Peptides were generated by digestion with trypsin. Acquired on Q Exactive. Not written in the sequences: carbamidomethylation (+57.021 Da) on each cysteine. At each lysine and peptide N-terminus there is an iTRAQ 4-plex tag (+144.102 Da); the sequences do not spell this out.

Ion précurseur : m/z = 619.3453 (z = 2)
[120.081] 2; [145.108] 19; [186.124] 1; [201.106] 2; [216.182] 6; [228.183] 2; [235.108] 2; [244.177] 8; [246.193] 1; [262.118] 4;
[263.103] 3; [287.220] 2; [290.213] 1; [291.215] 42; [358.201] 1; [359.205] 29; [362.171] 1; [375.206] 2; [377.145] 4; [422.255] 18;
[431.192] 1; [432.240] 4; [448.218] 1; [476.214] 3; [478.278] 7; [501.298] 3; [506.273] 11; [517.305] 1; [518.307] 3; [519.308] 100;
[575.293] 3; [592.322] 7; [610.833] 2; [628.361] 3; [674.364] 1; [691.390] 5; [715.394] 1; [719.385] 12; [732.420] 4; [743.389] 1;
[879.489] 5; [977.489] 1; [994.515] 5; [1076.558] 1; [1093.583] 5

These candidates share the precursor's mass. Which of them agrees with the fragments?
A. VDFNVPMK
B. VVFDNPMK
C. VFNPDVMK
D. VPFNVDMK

A
Tally of matched b and y ions: 10 for A, 7 for B, 4 for C and 4 for D.

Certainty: secure
Marked peaks:
- 519.308: y3
- 291.215: y1
- 359.205: b2
- 145.108: intact tag
- 422.255: y2
- 719.385: b5
- 506.273: b3
- 244.177: b1
- 478.278: a3
- 216.182: a1
- 879.489: y6
- 691.390: a5
- 994.515: y7
- 377.145: int DFN
- 262.118: int FN
- 732.420: y5
- 476.214: int DFNV
- 501.298: y3-H2O
- 263.103: int DF
- 235.108: int DF-CO
- 120.081: Imm-F
- 610.833: prec-NH3++
- 977.489: y7-NH3
- 715.394: y5-NH3
- 358.201: y5-NH3++